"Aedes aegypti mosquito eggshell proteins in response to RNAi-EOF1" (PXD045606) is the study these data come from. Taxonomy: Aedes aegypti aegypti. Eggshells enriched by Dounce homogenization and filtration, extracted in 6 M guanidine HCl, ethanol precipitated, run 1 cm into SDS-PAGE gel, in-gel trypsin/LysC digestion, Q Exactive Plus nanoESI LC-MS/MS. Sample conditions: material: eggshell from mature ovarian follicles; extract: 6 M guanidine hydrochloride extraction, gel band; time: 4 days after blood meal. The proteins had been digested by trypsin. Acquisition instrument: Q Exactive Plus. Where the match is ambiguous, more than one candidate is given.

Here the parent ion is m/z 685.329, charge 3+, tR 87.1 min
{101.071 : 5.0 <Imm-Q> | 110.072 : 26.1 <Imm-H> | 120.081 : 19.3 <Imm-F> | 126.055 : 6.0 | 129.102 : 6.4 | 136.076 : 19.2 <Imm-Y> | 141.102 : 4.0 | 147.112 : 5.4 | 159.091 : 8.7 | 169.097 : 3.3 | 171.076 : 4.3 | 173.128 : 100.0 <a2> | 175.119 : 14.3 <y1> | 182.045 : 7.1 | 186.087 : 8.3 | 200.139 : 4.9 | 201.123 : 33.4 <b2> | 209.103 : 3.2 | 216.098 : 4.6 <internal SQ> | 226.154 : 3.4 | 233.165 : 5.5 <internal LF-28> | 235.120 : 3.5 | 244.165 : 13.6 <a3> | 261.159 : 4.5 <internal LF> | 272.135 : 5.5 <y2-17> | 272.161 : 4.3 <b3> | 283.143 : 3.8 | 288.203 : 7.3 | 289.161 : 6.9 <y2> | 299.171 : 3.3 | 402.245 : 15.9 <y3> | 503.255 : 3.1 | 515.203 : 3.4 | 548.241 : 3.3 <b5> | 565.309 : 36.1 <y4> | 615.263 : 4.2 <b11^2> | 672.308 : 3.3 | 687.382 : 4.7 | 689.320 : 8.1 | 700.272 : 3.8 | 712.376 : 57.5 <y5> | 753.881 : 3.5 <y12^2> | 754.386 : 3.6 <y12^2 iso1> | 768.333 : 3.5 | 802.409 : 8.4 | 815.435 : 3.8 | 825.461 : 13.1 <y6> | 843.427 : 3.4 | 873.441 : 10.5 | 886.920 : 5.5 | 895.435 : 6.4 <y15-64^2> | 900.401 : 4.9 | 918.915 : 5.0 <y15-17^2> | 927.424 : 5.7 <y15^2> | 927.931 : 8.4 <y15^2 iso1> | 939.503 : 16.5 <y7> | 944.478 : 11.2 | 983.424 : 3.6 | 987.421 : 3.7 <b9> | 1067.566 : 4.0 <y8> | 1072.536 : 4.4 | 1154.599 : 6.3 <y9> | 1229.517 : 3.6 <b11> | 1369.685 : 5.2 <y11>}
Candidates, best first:
1. SLAEM(+15.99)HSQSQNLFYLNR, probability 99%
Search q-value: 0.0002 | Observed mass: 2052.965 Da